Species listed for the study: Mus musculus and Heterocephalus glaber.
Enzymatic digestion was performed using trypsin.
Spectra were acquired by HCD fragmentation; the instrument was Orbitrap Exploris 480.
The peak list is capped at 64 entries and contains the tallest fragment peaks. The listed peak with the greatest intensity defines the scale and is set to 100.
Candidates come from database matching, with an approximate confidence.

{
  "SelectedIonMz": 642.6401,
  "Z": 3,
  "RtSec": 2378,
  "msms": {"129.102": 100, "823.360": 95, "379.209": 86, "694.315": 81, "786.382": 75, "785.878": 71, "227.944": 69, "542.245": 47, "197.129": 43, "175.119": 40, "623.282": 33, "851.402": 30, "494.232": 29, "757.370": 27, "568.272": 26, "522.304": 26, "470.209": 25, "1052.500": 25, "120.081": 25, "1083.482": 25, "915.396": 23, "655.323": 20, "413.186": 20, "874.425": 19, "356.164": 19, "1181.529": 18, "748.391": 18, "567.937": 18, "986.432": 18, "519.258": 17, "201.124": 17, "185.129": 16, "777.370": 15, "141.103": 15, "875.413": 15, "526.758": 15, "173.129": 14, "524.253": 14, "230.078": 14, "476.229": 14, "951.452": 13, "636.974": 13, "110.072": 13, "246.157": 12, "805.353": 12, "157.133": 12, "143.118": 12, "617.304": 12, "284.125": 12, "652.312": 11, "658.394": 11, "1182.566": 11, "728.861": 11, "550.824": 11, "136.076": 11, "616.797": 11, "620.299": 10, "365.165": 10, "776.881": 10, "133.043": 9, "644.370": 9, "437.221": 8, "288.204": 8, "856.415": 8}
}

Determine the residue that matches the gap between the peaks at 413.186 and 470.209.
The peaks are 57.023 apart, matching glycine (G) with residue mass 57.021.

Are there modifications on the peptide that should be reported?
Yes, modified as follows: cyclisation to pyroglutamate on the N-terminus.

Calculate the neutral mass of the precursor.
First m/z − 1.00728, then × 3: 1924.898 Da.

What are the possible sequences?
1) (-17.03)-QIMGGFKETKEAEDGFR (confidence 0.99)

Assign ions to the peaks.
imm F 120.081
y1 175.119
a2 197.129
b3 356.164
y3 379.209
b4 413.186
b5 470.209
y8++ 476.229
y4 494.232
y14+++ 524.253
y9++ 526.758
y15+++ 567.937
y15+++ 13C 568.272
b11++ 616.797
b11++ 13C 617.304
y5 623.282
precursor-NH3+++ 636.974
b12++ 652.312
y11++ 655.323
y6 694.315
y12++ 728.861
y13++ 757.370
y14-H2O++ 776.881
y14-NH3++ 777.370
y14++ 785.878
y14++ 13C 786.382
y7-H2O 805.353
y7 823.360
y15++ 851.402
b8-H2O 856.415
b8 874.425
y8 951.452
y9 1052.500
y10 1181.529